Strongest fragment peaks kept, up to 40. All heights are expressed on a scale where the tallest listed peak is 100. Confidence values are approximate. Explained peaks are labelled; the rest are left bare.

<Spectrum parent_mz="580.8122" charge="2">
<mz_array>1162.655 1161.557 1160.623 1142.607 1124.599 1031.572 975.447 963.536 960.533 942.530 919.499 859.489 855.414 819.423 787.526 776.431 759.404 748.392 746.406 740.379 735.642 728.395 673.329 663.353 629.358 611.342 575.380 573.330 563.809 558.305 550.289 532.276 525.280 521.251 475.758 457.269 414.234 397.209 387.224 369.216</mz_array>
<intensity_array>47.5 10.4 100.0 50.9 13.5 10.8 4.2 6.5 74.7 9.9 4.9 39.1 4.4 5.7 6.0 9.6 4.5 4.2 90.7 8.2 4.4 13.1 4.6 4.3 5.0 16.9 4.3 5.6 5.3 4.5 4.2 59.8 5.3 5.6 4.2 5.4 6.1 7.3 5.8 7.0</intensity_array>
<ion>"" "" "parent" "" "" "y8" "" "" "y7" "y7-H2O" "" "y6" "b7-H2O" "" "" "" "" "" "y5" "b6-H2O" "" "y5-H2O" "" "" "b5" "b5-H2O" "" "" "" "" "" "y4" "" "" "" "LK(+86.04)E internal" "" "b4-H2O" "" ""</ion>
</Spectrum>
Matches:
* EATLK(+86.04)EDLR - very likely, 90%
Precursor mass error: +1.2 ppm

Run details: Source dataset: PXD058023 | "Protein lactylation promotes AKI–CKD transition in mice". Species of origin: Mus musculus. The sample: material: kidney. Protein digestion was performed with trypsin. Analysis was carried out on timsTOF Pro. The peak lists were processed by MaxQuant, which moves fragments of known charge to their 1+ m/z.